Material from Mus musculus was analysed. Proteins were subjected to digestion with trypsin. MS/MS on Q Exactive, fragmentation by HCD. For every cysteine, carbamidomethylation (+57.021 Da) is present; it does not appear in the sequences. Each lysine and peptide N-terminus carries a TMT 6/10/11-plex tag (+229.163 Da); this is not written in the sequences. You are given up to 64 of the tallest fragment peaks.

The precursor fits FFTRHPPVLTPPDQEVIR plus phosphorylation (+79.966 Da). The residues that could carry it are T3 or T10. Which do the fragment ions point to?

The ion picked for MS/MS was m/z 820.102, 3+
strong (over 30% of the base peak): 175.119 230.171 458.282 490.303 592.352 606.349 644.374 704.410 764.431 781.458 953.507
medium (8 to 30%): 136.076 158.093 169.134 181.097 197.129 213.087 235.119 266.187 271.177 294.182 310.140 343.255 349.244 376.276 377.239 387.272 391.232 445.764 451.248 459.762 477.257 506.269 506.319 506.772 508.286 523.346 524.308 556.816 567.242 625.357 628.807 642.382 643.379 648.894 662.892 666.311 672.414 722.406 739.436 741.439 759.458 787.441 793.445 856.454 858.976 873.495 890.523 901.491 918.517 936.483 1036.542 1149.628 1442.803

Site = T10; peptide = FFTRHPPVLT[+79.9663]PPDQEVIR. With the modification on T10 there is a fit to b4^2 at 391.232, b8^2 at 606.349 and b4 at 781.458; with it on T3 there is not.

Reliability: 99%
Fragment matches:
y1 175.119
y3 387.272
y5 644.374
y7 856.454
y8 953.507
y8^2 477.257
b1 377.239
b2 524.308
b3 625.357
b4 781.458
b4^2 391.232
b5 918.517
b5^2 459.762
b6^2 508.286
b7^2 556.816
b8^2 606.349
b9^2 662.892
y1-NH3 158.093
y2-NH3 271.177
y8-NH3 936.483
y9-H3PO4 1036.542
y10-H3PO4 1149.628
y13-H3PO4 1442.803
b4-NH3 764.431
b5-NH3 901.491
b5-NH3^2 451.248
b10-H3PO4^2 704.410
b13-H3PO4^2 858.976
a1 349.244
a5 890.523
prec-H3PO4^3 787.441
int. PV-CO 169.134
int. PV 197.129
int. PD 213.087
int. HP 235.119
int. PPV 294.182
int. PPD 310.140
int. PPDQE 567.242
int. PPDQEV 666.311
cleaved tag 230.171